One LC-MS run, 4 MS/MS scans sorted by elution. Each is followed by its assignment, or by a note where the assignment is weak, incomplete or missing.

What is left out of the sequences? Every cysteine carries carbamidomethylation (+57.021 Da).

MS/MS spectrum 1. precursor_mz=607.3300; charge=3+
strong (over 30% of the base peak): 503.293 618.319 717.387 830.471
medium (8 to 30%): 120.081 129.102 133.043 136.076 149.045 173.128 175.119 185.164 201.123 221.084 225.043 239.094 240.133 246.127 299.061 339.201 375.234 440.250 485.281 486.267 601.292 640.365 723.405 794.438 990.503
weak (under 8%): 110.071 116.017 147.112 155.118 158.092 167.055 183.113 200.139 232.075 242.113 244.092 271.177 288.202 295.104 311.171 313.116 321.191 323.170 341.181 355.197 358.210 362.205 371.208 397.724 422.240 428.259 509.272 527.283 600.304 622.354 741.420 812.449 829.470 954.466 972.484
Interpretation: QKVTSLTACLVDQSLR as its M+1 isotope [good]
PTMs: only the fixed ones | Intensity explained: 66% | Protein's organism: Homo sapiens | Measured neutral mass: 1818.968 Da (M+1 peak)
What each peak is: 175.12: y1; 288.20: y2; 375.23: y3; 503.29: y4; 618.32: y5; 717.39: y6; 830.47: y7; 990.50: y8; 829.47: b8; 158.09: y1-NH3; 271.18: y2-NH3; 358.21: y3-NH3; 485.28: y4-H2O; 486.27: y4-NH3; 600.30: y5-H2O; 601.29: y5-NH3; 240.13: b2-NH3; 120.08: b2-H2O^2; 339.20: b3-NH3; 440.25: b4-NH3; 527.28: b5-NH3; 640.37: b6-NH3; 371.21: b7-NH3^2; 812.45: b8-NH3; 972.48: b9-NH3; 173.13: int(VT-CO); 183.11: int(VT-H2O); 201.12: int(VT); 232.08: int(AC); 244.09: int(DQ); 133.04: immonium C(cam)

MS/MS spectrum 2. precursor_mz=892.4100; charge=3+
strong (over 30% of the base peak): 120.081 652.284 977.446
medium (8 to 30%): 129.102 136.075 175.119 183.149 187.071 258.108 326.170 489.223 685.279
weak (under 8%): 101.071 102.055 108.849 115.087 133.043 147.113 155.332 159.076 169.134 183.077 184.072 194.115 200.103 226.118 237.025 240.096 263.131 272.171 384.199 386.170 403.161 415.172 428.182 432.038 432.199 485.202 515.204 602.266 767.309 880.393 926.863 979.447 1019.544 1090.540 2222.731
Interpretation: DAAQEPTGNN[+0.9840]AEICLLPLDYGPCR [tentative] / DAAQEPTGN[+0.9840]NAEICLLPLDYGPCR [tentative] / DAAQEPTGNNAEICLLPLDYGPCR as its M+1 isotope [speculative]
Protein's organism: Homo sapiens | Measured neutral mass: 2674.208 Da
What each peak is (top candidate): 175.12: y1; 432.20: y3; 489.22: y4; 652.28: y5; 767.31: y6; 880.39: y7; 977.45: y8; 1090.54: y9; 187.07: b2; 258.11: b3; 386.17: b4; 515.20: b5; 415.17: y3-NH3; 240.10: b3-H2O; 159.08: a2; 200.10: int(AQ); 326.17: int(PLD); 403.16: int(EIC); 101.07: immonium Q; 102.06: immonium E; 133.04: immonium C(cam); 136.08: immonium Y

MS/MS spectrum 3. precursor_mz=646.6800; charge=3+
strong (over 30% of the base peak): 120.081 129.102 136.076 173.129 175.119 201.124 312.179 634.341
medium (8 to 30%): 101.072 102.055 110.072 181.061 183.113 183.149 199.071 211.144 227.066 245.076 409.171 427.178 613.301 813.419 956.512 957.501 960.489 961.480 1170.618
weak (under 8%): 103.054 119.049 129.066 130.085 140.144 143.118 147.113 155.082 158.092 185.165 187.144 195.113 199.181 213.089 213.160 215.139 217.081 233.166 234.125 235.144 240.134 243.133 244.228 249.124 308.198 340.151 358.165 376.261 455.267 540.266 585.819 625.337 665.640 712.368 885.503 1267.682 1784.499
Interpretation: EDISIIPPLFTVSVDHR [firm]
PTMs: none | Mass error: -3.9 ppm | Intensity explained: 65% | Protein's organism: Homo sapiens | Measured neutral mass: 1937.018 Da
What each peak is: 175.12: y1; 312.18: y2; 613.30: y5; 712.37: y6; 813.42: y7; 960.49: y8; 1170.62: y10; 585.82: y10^2; 1267.68: y11; 634.34: y11^2; 245.08: b2; 358.17: b3; 158.09: y1-NH3; 625.34: y11-H2O^2; 227.07: b2-H2O; 340.15: b3-H2O; 427.18: b4-H2O; 540.27: b5-H2O; 102.06: a1; 217.08: a2; 173.13: int(IS-CO); 183.11: int(IS-H2O); 183.15: int(IP-CO); 195.11: int(PP); 201.12: int(IS); 211.14: int(IP); 249.12: int(FT); 308.20: int(IPP); 455.27: int(PPLF); 110.07: immonium H; 120.08: immonium F

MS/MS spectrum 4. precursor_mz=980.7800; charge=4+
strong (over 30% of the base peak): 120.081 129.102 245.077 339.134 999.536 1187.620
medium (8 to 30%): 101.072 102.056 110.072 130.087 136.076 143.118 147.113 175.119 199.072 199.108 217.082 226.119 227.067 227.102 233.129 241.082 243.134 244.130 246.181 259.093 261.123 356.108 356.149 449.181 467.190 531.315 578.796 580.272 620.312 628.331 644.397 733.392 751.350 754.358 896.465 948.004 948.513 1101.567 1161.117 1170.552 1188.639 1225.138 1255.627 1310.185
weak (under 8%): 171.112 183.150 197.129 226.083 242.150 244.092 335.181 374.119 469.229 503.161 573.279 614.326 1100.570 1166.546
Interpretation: AGPHKEIYPYVIQELRPTLNELGISTPEELGLDKV as its M+1 isotope [good]
PTMs: none | Intensity explained: 37% | Protein's organism: Homo sapiens | Measured neutral mass: 3919.091 Da (M+1 peak)
What each peak is: 246.18: y2; 531.32: y5; 644.40: y6; 999.54: y9; 1100.57: y10; 1187.62: y11; 948.51: y33^4; 226.12: b3; 620.31: b6; 733.39: b7; 896.47: b8; 578.80: b10^2; 1255.63: b11; 628.33: b11^2; 948.00: b16^2; 1225.14: b21^2; 1310.19: b23^2; 101.07: a2; 469.23: int(PEEL); 102.06: immonium E; 110.07: immonium H; 136.08: immonium Y; 1101.57: y10 13C

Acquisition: Taxon: Homo sapiens. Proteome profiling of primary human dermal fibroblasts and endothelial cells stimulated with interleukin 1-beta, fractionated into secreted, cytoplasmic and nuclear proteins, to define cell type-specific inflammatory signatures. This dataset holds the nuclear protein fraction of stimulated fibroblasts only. Recorded for this sample: material: fibroblast cells; treatment: interleukin 1-beta; extract: nuclear protein fraction; method: data-dependent LC-MS/MS, Q Exactive, label-free. Fragmentation by HCD.